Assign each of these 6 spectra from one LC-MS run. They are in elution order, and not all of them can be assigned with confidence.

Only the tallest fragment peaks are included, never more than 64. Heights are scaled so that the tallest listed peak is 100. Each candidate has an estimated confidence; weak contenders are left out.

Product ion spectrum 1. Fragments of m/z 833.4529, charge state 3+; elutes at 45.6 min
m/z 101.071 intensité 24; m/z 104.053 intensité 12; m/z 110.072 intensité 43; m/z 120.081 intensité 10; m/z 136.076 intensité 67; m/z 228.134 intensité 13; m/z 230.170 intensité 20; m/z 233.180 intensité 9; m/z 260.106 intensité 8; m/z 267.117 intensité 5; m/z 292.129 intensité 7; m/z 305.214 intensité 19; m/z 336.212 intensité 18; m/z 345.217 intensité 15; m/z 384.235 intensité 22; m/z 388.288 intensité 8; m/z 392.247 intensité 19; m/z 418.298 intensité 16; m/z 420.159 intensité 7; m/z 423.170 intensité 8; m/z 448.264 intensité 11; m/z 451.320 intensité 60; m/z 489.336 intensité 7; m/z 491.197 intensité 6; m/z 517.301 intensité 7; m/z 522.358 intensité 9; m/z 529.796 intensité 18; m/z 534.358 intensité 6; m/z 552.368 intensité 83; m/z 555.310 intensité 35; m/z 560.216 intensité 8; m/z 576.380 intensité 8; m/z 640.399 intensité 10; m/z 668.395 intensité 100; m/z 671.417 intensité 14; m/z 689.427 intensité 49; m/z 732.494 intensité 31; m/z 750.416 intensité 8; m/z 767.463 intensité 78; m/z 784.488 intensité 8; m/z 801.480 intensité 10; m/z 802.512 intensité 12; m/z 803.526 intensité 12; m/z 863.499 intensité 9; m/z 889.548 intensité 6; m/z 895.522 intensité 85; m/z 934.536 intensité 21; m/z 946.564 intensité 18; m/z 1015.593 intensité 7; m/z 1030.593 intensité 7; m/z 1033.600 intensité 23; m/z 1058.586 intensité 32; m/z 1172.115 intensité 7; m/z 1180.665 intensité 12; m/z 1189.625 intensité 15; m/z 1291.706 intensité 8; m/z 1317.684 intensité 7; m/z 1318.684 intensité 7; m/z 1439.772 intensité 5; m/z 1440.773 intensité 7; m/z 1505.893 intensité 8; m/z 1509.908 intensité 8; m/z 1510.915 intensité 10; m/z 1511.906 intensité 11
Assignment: (+304.21)-SYLVQYMQFSGSLHTK(+304.21) at M+1 (0.99)
Modifications: a TMTpro tag on the N-terminus and a TMTpro tag on K16 | Formula: C102[13C]14H179N23[15N]4O31S | Backbone bonds with an ion: 15 of 15 | Taxon: Homo sapiens | Order taken from the database: none
Assignments:
m/z 101.071 intensité 24 "imm Q"; m/z 104.053 intensité 12 "imm M"; m/z 110.072 intensité 43 "imm H"; m/z 120.081 intensité 10 "imm F"; m/z 136.076 intensité 67 "imm Y"; m/z 228.134 intensité 13 "int VQ"; m/z 230.170 intensité 20 "unassigned"; m/z 233.180 intensité 9 "unassigned"; m/z 260.106 intensité 8 "int MQ"; m/z 267.117 intensité 5 "unassigned"; m/z 292.129 intensité 7 "int QY"; m/z 305.214 intensité 19 "intact tag"; m/z 336.212 intensité 18 "y3-H2O++"; m/z 345.217 intensité 15 "y3++"; m/z 384.235 intensité 22 "unassigned"; m/z 388.288 intensité 8 "unassigned"; m/z 392.247 intensité 19 "b1"; m/z 418.298 intensité 16 "unassigned"; m/z 420.159 intensité 7 "unassigned"; m/z 423.170 intensité 8 "int QYM"; m/z 448.264 intensité 11 "unassigned"; m/z 451.320 intensité 60 "y1"; m/z 489.336 intensité 7 "unassigned"; m/z 491.197 intensité 6 "unassigned"; m/z 517.301 intensité 7 "y7++"; m/z 522.358 intensité 9 "unassigned"; m/z 529.796 intensité 18 "unassigned"; m/z 534.358 intensité 6 "y2-H2O"; m/z 552.368 intensité 83 "y2"; m/z 555.310 intensité 35 "b2"; m/z 560.216 intensité 8 "unassigned"; m/z 576.380 intensité 8 "unassigned"; m/z 640.399 intensité 10 "a3"; m/z 668.395 intensité 100 "b3"; m/z 671.417 intensité 14 "y3-H2O"; m/z 689.427 intensité 49 "y3"; m/z 732.494 intensité 31 "unassigned"; m/z 750.416 intensité 8 "unassigned"; m/z 767.463 intensité 78 "b4"; m/z 784.488 intensité 8 "unassigned"; m/z 801.480 intensité 10 "unassigned"; m/z 802.512 intensité 12 "y4"; m/z 803.526 intensité 12 "unassigned"; m/z 863.499 intensité 9 "unassigned"; m/z 889.548 intensité 6 "y5"; m/z 895.522 intensité 85 "b5"; m/z 934.536 intensité 21 "unassigned"; m/z 946.564 intensité 18 "y6"; m/z 1015.593 intensité 7 "y7-H2O"; m/z 1030.593 intensité 7 "a6"; m/z 1033.600 intensité 23 "y7"; m/z 1058.586 intensité 32 "b6"; m/z 1172.115 intensité 7 "unassigned"; m/z 1180.665 intensité 12 "y8"; m/z 1189.625 intensité 15 "b7"; m/z 1291.706 intensité 8 "y9-NH3"; m/z 1317.684 intensité 7 "b8"; m/z 1318.684 intensité 7 "b8 isotope"; m/z 1439.772 intensité 5 "y10"; m/z 1440.773 intensité 7 "y10 isotope"; m/z 1505.893 intensité 8 "unassigned"; m/z 1509.908 intensité 8 "unassigned"; m/z 1510.915 intensité 10 "unassigned"; m/z 1511.906 intensité 11 "unassigned"

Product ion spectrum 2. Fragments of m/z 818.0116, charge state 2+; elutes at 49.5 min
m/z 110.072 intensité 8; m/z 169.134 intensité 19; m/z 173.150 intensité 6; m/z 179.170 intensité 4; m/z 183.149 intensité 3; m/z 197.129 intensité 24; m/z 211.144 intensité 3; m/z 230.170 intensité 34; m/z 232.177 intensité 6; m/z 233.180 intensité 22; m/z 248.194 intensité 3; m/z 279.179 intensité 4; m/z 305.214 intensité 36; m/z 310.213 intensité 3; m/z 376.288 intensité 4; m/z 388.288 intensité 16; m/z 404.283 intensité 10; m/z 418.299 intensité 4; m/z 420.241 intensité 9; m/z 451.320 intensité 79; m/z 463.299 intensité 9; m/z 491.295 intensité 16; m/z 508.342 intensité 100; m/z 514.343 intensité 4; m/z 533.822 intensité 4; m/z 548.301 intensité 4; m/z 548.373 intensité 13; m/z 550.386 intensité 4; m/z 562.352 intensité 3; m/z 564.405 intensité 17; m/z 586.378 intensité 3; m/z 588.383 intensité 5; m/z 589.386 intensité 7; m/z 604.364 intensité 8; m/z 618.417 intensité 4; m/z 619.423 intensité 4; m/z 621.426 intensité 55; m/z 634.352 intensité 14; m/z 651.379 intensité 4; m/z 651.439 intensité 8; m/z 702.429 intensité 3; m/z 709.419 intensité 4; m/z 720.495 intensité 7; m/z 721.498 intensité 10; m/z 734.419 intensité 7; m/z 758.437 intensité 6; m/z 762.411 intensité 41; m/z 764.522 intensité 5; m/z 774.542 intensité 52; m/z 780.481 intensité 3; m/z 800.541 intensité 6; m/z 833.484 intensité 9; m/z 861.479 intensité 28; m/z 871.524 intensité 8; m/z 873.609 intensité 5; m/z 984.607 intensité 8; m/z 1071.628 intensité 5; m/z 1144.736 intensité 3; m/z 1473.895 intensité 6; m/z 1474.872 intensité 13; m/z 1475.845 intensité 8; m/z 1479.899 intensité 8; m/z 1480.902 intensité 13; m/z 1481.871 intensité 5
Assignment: (+304.21)-WE(+14.02)QVPLIK(+304.21) (0.90)
Modifications: a TMTpro tag on the N-terminus, methylation on E2 and a TMTpro tag on K8 | Formula: C66[13C]14H129N13[15N]4O18 | Backbone bonds with an ion: 6 of 7 | Taxon: Homo sapiens | Order taken from the database: P5-L6
Assignments:
m/z 110.072 intensité 8 "unassigned"; m/z 169.134 intensité 19 "unassigned"; m/z 173.150 intensité 6 "unassigned"; m/z 179.170 intensité 4 "unassigned"; m/z 183.149 intensité 3 "unassigned"; m/z 197.129 intensité 24 "unassigned"; m/z 211.144 intensité 3 "unassigned"; m/z 230.170 intensité 34 "unassigned"; m/z 232.177 intensité 6 "unassigned"; m/z 233.180 intensité 22 "unassigned"; m/z 248.194 intensité 3 "unassigned"; m/z 279.179 intensité 4 "unassigned"; m/z 305.214 intensité 36 "intact tag"; m/z 310.213 intensité 3 "int VPL"; m/z 376.288 intensité 4 "unassigned"; m/z 388.288 intensité 16 "unassigned"; m/z 404.283 intensité 10 "unassigned"; m/z 418.299 intensité 4 "unassigned"; m/z 420.241 intensité 9 "unassigned"; m/z 451.320 intensité 79 "y1"; m/z 463.299 intensité 9 "a1"; m/z 491.295 intensité 16 "b1"; m/z 508.342 intensité 100 "unassigned"; m/z 514.343 intensité 4 "unassigned"; m/z 533.822 intensité 4 "unassigned"; m/z 548.301 intensité 4 "unassigned"; m/z 548.373 intensité 13 "unassigned"; m/z 550.386 intensité 4 "unassigned"; m/z 562.352 intensité 3 "unassigned"; m/z 564.405 intensité 17 "y2"; m/z 586.378 intensité 3 "unassigned"; m/z 588.383 intensité 5 "unassigned"; m/z 589.386 intensité 7 "unassigned"; m/z 604.364 intensité 8 "unassigned"; m/z 618.417 intensité 4 "unassigned"; m/z 619.423 intensité 4 "unassigned"; m/z 621.426 intensité 55 "unassigned"; m/z 634.352 intensité 14 "b2"; m/z 651.379 intensité 4 "unassigned"; m/z 651.439 intensité 8 "unassigned"; m/z 702.429 intensité 3 "unassigned"; m/z 709.419 intensité 4 "unassigned"; m/z 720.495 intensité 7 "unassigned"; m/z 721.498 intensité 10 "unassigned"; m/z 734.419 intensité 7 "a3"; m/z 758.437 intensité 6 "unassigned"; m/z 762.411 intensité 41 "b3"; m/z 764.522 intensité 5 "unassigned"; m/z 774.542 intensité 52 "y4"; m/z 780.481 intensité 3 "unassigned"; m/z 800.541 intensité 6 "unassigned"; m/z 833.484 intensité 9 "a4"; m/z 861.479 intensité 28 "b4"; m/z 871.524 intensité 8 "unassigned"; m/z 873.609 intensité 5 "y5"; m/z 984.607 intensité 8 "unassigned"; m/z 1071.628 intensité 5 "unassigned"; m/z 1144.736 intensité 3 "y7"; m/z 1473.895 intensité 6 "unassigned"; m/z 1474.872 intensité 13 "unassigned"; m/z 1475.845 intensité 8 "unassigned"; m/z 1479.899 intensité 8 "unassigned"; m/z 1480.902 intensité 13 "unassigned"; m/z 1481.871 intensité 5 "unassigned"

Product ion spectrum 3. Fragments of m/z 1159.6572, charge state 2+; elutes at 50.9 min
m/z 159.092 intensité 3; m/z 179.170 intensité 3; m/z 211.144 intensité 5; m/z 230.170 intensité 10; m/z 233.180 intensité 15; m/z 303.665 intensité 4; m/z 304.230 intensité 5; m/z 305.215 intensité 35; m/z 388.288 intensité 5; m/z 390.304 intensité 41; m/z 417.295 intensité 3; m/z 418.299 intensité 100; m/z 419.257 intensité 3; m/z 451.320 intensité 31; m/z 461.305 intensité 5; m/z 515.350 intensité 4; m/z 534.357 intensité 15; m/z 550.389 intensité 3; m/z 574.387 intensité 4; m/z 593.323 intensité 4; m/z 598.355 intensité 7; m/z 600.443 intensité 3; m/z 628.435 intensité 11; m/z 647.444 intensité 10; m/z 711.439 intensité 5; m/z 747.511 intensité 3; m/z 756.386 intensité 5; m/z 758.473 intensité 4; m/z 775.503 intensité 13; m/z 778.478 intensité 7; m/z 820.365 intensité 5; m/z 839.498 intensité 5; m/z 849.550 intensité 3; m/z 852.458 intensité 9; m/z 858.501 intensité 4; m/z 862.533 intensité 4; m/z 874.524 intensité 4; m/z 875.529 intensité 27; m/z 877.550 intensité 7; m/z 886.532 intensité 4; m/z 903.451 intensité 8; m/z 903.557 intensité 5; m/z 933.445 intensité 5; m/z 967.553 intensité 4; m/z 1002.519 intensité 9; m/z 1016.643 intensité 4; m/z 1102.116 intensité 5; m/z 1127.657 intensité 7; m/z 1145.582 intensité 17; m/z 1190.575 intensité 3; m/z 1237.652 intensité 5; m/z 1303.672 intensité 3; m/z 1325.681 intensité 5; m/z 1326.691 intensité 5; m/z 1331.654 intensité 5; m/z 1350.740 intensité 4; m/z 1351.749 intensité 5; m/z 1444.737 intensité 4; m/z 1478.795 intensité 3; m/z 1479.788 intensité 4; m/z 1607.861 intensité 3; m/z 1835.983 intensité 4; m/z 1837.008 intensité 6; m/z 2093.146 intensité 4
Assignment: (+304.21)-LPLFSSC(+57.02)QIQQLM(+15.99)K(+304.21) at M+1 (0.90)
Modifications: a TMTpro tag on the N-terminus, carbamidomethylation on C7, oxidation on M13 and a TMTpro tag on K14 | Formula: C91[13C]14H175N21[15N]4O28S2 | Backbone bonds with an ion: 11 of 13 | Taxon: Homo sapiens | Order taken from the database: S6-Q8
Assignments:
m/z 159.092 intensité 3 "unassigned"; m/z 179.170 intensité 3 "unassigned"; m/z 211.144 intensité 5 "int PL"; m/z 230.170 intensité 10 "unassigned"; m/z 233.180 intensité 15 "unassigned"; m/z 303.665 intensité 4 "unassigned"; m/z 304.230 intensité 5 "unassigned"; m/z 305.215 intensité 35 "intact tag"; m/z 388.288 intensité 5 "unassigned"; m/z 390.304 intensité 41 "a1"; m/z 417.295 intensité 3 "unassigned"; m/z 418.299 intensité 100 "b1"; m/z 419.257 intensité 3 "unassigned"; m/z 451.320 intensité 31 "y1"; m/z 461.305 intensité 5 "unassigned"; m/z 515.350 intensité 4 "b2"; m/z 534.357 intensité 15 "y2-CH4SO"; m/z 550.389 intensité 3 "unassigned"; m/z 574.387 intensité 4 "unassigned"; m/z 593.323 intensité 4 "unassigned"; m/z 598.355 intensité 7 "y2"; m/z 600.443 intensité 3 "a3"; m/z 628.435 intensité 11 "b3"; m/z 647.444 intensité 10 "y3-CH4SO"; m/z 711.439 intensité 5 "y3"; m/z 747.511 intensité 3 "a4"; m/z 756.386 intensité 5 "unassigned"; m/z 758.473 intensité 4 "unassigned"; m/z 775.503 intensité 13 "b4"; m/z 778.478 intensité 7 "unassigned"; m/z 820.365 intensité 5 "unassigned"; m/z 839.498 intensité 5 "y4"; m/z 849.550 intensité 3 "unassigned"; m/z 852.458 intensité 9 "unassigned"; m/z 858.501 intensité 4 "unassigned"; m/z 862.533 intensité 4 "b5"; m/z 874.524 intensité 4 "unassigned"; m/z 875.529 intensité 27 "unassigned"; m/z 877.550 intensité 7 "unassigned"; m/z 886.532 intensité 4 "unassigned"; m/z 903.451 intensité 8 "unassigned"; m/z 903.557 intensité 5 "y5-CH4SO"; m/z 933.445 intensité 5 "unassigned"; m/z 967.553 intensité 4 "y5"; m/z 1002.519 intensité 9 "unassigned"; m/z 1016.643 intensité 4 "y6-CH4SO"; m/z 1102.116 intensité 5 "unassigned"; m/z 1127.657 intensité 7 "unassigned"; m/z 1145.582 intensité 17 "unassigned"; m/z 1190.575 intensité 3 "unassigned"; m/z 1237.652 intensité 5 "b8"; m/z 1303.672 intensité 3 "unassigned"; m/z 1325.681 intensité 5 "unassigned"; m/z 1326.691 intensité 5 "unassigned"; m/z 1331.654 intensité 5 "unassigned"; m/z 1350.740 intensité 4 "b9"; m/z 1351.749 intensité 5 "b9 isotope"; m/z 1444.737 intensité 4 "unassigned"; m/z 1478.795 intensité 3 "b10"; m/z 1479.788 intensité 4 "b10 isotope"; m/z 1607.861 intensité 3 "unassigned"; m/z 1835.983 intensité 4 "unassigned"; m/z 1837.008 intensité 6 "unassigned"; m/z 2093.146 intensité 4 "unassigned"

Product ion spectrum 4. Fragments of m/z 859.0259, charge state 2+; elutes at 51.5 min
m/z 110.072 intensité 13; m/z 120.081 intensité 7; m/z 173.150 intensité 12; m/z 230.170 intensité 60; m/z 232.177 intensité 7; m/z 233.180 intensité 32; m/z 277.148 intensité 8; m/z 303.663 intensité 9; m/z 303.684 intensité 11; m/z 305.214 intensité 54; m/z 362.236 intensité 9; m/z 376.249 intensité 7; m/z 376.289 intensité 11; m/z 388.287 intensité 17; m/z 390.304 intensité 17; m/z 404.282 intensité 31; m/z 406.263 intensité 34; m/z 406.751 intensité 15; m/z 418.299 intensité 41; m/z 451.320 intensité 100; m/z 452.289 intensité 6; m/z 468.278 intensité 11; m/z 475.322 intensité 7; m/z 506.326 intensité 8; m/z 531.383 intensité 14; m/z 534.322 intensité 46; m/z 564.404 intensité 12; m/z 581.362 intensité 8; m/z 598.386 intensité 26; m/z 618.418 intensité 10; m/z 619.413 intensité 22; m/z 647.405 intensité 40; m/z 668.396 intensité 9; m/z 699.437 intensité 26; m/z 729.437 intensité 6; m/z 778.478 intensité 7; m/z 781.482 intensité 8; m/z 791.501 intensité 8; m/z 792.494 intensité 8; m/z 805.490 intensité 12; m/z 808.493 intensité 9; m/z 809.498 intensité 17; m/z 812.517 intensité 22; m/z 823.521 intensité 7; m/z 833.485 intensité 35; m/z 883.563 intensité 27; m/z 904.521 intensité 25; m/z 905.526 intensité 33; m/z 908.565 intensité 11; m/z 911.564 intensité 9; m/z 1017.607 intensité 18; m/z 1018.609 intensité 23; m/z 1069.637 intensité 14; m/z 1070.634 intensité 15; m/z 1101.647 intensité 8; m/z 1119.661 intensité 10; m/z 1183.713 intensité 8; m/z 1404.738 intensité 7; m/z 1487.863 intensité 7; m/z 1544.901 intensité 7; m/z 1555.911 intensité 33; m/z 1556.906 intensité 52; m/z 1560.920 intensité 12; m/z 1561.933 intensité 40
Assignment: (+304.21)-TQLWALTFK(+304.21) at M+1 (0.99)
Modifications: a TMTpro tag on the N-terminus and a TMTpro tag on K9 | Formula: C70[13C]14H132N14[15N]4O19 | Backbone bonds with an ion: 8 of 8 | Taxon: Homo sapiens | Order taken from the database: none
Assignments:
m/z 110.072 intensité 13 "unassigned"; m/z 120.081 intensité 7 "imm F"; m/z 173.150 intensité 12 "unassigned"; m/z 230.170 intensité 60 "unassigned"; m/z 232.177 intensité 7 "unassigned"; m/z 233.180 intensité 32 "unassigned"; m/z 277.148 intensité 8 "unassigned"; m/z 303.663 intensité 9 "unassigned"; m/z 303.684 intensité 11 "unassigned"; m/z 305.214 intensité 54 "intact tag"; m/z 362.236 intensité 9 "unassigned"; m/z 376.249 intensité 7 "unassigned"; m/z 376.289 intensité 11 "unassigned"; m/z 388.287 intensité 17 "unassigned"; m/z 390.304 intensité 17 "unassigned"; m/z 404.282 intensité 31 "unassigned"; m/z 406.263 intensité 34 "b1"; m/z 406.751 intensité 15 "unassigned"; m/z 418.299 intensité 41 "unassigned"; m/z 451.320 intensité 100 "y1"; m/z 452.289 intensité 6 "unassigned"; m/z 468.278 intensité 11 "unassigned"; m/z 475.322 intensité 7 "unassigned"; m/z 506.326 intensité 8 "a2"; m/z 531.383 intensité 14 "unassigned"; m/z 534.322 intensité 46 "b2"; m/z 564.404 intensité 12 "unassigned"; m/z 581.362 intensité 8 "y2-NH3"; m/z 598.386 intensité 26 "y2"; m/z 618.418 intensité 10 "unassigned"; m/z 619.413 intensité 22 "a3"; m/z 647.405 intensité 40 "b3"; m/z 668.396 intensité 9 "unassigned"; m/z 699.437 intensité 26 "y3"; m/z 729.437 intensité 6 "unassigned"; m/z 778.478 intensité 7 "unassigned"; m/z 781.482 intensité 8 "unassigned"; m/z 791.501 intensité 8 "unassigned"; m/z 792.494 intensité 8 "unassigned"; m/z 805.490 intensité 12 "a4"; m/z 808.493 intensité 9 "unassigned"; m/z 809.498 intensité 17 "unassigned"; m/z 812.517 intensité 22 "y4"; m/z 823.521 intensité 7 "unassigned"; m/z 833.485 intensité 35 "b4"; m/z 883.563 intensité 27 "y5"; m/z 904.521 intensité 25 "b5"; m/z 905.526 intensité 33 "b5 isotope"; m/z 908.565 intensité 11 "unassigned"; m/z 911.564 intensité 9 "unassigned"; m/z 1017.607 intensité 18 "b6"; m/z 1018.609 intensité 23 "b6 isotope"; m/z 1069.637 intensité 14 "y6"; m/z 1070.634 intensité 15 "y6 isotope"; m/z 1101.647 intensité 8 "unassigned"; m/z 1119.661 intensité 10 "unassigned"; m/z 1183.713 intensité 8 "unassigned"; m/z 1404.738 intensité 7 "unassigned"; m/z 1487.863 intensité 7 "unassigned"; m/z 1544.901 intensité 7 "unassigned"; m/z 1555.911 intensité 33 "unassigned"; m/z 1556.906 intensité 52 "unassigned"; m/z 1560.920 intensité 12 "unassigned"; m/z 1561.933 intensité 40 "unassigned"

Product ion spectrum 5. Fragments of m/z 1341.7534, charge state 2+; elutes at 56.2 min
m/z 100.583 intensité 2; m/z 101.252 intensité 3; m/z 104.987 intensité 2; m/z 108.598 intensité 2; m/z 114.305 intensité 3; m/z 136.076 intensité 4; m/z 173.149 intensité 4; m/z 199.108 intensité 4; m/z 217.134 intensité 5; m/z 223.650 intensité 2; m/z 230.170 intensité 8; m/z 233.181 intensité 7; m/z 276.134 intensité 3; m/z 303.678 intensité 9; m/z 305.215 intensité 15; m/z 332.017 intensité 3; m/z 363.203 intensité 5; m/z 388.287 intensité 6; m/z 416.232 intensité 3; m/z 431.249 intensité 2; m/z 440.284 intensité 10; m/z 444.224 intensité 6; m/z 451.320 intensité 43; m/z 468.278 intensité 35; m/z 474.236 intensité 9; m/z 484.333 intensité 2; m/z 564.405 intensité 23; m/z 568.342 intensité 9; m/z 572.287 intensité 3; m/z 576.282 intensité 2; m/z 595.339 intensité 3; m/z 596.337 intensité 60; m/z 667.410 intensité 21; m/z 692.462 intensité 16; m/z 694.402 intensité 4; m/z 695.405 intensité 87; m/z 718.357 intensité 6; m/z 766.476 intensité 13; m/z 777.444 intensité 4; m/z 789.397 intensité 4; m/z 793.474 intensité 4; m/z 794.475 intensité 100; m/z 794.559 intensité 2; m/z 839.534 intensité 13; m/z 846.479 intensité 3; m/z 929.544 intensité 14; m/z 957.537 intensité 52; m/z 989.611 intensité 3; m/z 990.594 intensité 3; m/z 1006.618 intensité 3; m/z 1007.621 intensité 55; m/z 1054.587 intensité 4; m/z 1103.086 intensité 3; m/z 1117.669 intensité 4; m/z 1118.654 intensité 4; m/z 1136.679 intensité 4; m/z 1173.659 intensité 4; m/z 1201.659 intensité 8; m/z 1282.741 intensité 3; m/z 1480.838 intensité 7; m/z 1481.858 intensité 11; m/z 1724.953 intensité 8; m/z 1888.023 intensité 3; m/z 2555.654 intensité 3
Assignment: (+304.21)-YQVVYPFPTFQPAFQLK(+304.21) at M+1 (0.99)
Modifications: a TMTpro tag on the N-terminus and a TMTpro tag on K17 | Formula: C120[13C]14H195N23[15N]4O30 | Backbone bonds with an ion: 13 of 16 | Taxon: Homo sapiens | Order taken from the database: P8-T9, F10-Q11, P12-A13
Assignments:
m/z 100.583 intensité 2 "unassigned"; m/z 101.252 intensité 3 "unassigned"; m/z 104.987 intensité 2 "unassigned"; m/z 108.598 intensité 2 "unassigned"; m/z 114.305 intensité 3 "unassigned"; m/z 136.076 intensité 4 "imm Y"; m/z 173.149 intensité 4 "unassigned"; m/z 199.108 intensité 4 "int PT"; m/z 217.134 intensité 5 "unassigned"; m/z 223.650 intensité 2 "unassigned"; m/z 230.170 intensité 8 "unassigned"; m/z 233.181 intensité 7 "unassigned"; m/z 276.134 intensité 3 "int FQ"; m/z 303.678 intensité 9 "unassigned"; m/z 305.215 intensité 15 "intact tag"; m/z 332.017 intensité 3 "unassigned"; m/z 363.203 intensité 5 "unassigned"; m/z 388.287 intensité 6 "unassigned"; m/z 416.232 intensité 3 "unassigned"; m/z 431.249 intensité 2 "unassigned"; m/z 440.284 intensité 10 "a1"; m/z 444.224 intensité 6 "int FQPA"; m/z 451.320 intensité 43 "y1"; m/z 468.278 intensité 35 "b1"; m/z 474.236 intensité 9 "int PTFQ"; m/z 484.333 intensité 2 "unassigned"; m/z 564.405 intensité 23 "y2"; m/z 568.342 intensité 9 "a2"; m/z 572.287 intensité 3 "unassigned"; m/z 576.282 intensité 2 "unassigned"; m/z 595.339 intensité 3 "unassigned"; m/z 596.337 intensité 60 "b2"; m/z 667.410 intensité 21 "a3"; m/z 692.462 intensité 16 "y3"; m/z 694.402 intensité 4 "unassigned"; m/z 695.405 intensité 87 "b3"; m/z 718.357 intensité 6 "int PFPTFQ"; m/z 766.476 intensité 13 "a4"; m/z 777.444 intensité 4 "b4-NH3"; m/z 789.397 intensité 4 "unassigned"; m/z 793.474 intensité 4 "unassigned"; m/z 794.475 intensité 100 "b4"; m/z 794.559 intensité 2 "unassigned"; m/z 839.534 intensité 13 "y4"; m/z 846.479 intensité 3 "unassigned"; m/z 929.544 intensité 14 "a5"; m/z 957.537 intensité 52 "b5"; m/z 989.611 intensité 3 "unassigned"; m/z 990.594 intensité 3 "y6-NH3"; m/z 1006.618 intensité 3 "unassigned"; m/z 1007.621 intensité 55 "y6"; m/z 1054.587 intensité 4 "b6"; m/z 1103.086 intensité 3 "unassigned"; m/z 1117.669 intensité 4 "unassigned"; m/z 1118.654 intensité 4 "y7-NH3"; m/z 1136.679 intensité 4 "unassigned"; m/z 1173.659 intensité 4 "a7"; m/z 1201.659 intensité 8 "b7"; m/z 1282.741 intensité 3 "y8"; m/z 1480.838 intensité 7 "y10"; m/z 1481.858 intensité 11 "unassigned"; m/z 1724.953 intensité 8 "unassigned"; m/z 1888.023 intensité 3 "y13"; m/z 2555.654 intensité 3 "unassigned"

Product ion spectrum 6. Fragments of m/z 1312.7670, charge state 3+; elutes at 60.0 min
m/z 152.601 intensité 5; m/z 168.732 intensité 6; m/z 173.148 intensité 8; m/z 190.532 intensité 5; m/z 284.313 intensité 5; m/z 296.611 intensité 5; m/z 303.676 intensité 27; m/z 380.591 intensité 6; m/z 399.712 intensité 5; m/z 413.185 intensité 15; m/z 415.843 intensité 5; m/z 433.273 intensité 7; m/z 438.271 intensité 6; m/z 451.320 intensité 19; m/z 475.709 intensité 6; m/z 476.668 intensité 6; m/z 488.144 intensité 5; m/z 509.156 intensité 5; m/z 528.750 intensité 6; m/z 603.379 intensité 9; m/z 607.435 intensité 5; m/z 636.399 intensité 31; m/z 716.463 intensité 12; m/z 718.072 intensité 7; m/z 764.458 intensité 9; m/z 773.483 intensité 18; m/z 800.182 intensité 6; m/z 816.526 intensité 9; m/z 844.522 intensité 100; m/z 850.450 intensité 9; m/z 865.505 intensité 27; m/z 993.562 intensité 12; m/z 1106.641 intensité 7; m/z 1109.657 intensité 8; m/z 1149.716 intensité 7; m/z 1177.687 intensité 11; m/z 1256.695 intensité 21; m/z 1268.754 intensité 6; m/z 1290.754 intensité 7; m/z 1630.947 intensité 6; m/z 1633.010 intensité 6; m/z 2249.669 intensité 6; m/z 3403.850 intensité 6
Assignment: (+304.21)-QGLLGAPPAM(+15.99)PLLNGPALSTALLQLALQTQGQK(+304.21) at M+1 (0.75); or (+304.21)-QGLLGAPPAM(+15.99)PLLN(+0.98)GPALSTALLQLALQTQGQK(+304.21) (0.10)
Deamidation and a 13C precursor both add about 1 Da.
Taxon: Homo sapiens
Assignments (first sequence):
m/z 152.601 intensité 5 "unassigned"; m/z 168.732 intensité 6 "unassigned"; m/z 173.148 intensité 8 "unassigned"; m/z 190.532 intensité 5 "unassigned"; m/z 284.313 intensité 5 "unassigned"; m/z 296.611 intensité 5 "unassigned"; m/z 303.676 intensité 27 "unassigned"; m/z 380.591 intensité 6 "unassigned"; m/z 399.712 intensité 5 "unassigned"; m/z 413.185 intensité 15 "int PPAM(+15.99)"; m/z 415.843 intensité 5 "unassigned"; m/z 433.273 intensité 7 "b1"; m/z 438.271 intensité 6 "int PLLN"; m/z 451.320 intensité 19 "y1"; m/z 475.709 intensité 6 "unassigned"; m/z 476.668 intensité 6 "unassigned"; m/z 488.144 intensité 5 "unassigned"; m/z 509.156 intensité 5 "unassigned"; m/z 528.750 intensité 6 "unassigned"; m/z 603.379 intensité 9 "b3"; m/z 607.435 intensité 5 "unassigned"; m/z 636.399 intensité 31 "y3"; m/z 716.463 intensité 12 "b4"; m/z 718.072 intensité 7 "unassigned"; m/z 764.458 intensité 9 "y4"; m/z 773.483 intensité 18 "b5"; m/z 800.182 intensité 6 "unassigned"; m/z 816.526 intensité 9 "a6"; m/z 844.522 intensité 100 "b6"; m/z 850.450 intensité 9 "unassigned"; m/z 865.505 intensité 27 "y5"; m/z 993.562 intensité 12 "y6"; m/z 1106.641 intensité 7 "y7"; m/z 1109.657 intensité 8 "b9"; m/z 1149.716 intensité 7 "unassigned"; m/z 1177.687 intensité 11 "y8"; m/z 1256.695 intensité 21 "b10"; m/z 1268.754 intensité 6 "unassigned"; m/z 1290.754 intensité 7 "unassigned"; m/z 1630.947 intensité 6 "unassigned"; m/z 1633.010 intensité 6 "unassigned"; m/z 2249.669 intensité 6 "unassigned"; m/z 3403.850 intensité 6 "unassigned"

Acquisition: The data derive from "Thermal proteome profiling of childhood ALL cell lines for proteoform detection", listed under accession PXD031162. The material is from Homo sapiens. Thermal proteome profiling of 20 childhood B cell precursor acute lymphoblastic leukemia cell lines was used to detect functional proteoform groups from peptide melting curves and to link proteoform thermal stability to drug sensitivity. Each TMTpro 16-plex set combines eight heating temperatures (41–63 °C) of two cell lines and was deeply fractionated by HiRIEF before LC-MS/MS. Cells heated 3 min at 8 temperatures (41–63 °C), freeze-thaw lysis, soluble fraction digested with Lys-C/trypsin, TMTpro 16-plex labeled (two cell lines per set), HiRIEF fractionation (pI 3-10), nanoLC C18 on Q Exactive HF, DDA top5 HCD. Recorded for this sample: material: cells; health: childhood B cell precursor acute lymphoblastic leukemia; extract: soluble protein after heat treatment; fraction: 56. The peptides come from proteins digested with trypsin. For these measurements the instrument was Q Exactive HF and fragmentation was done by HCD.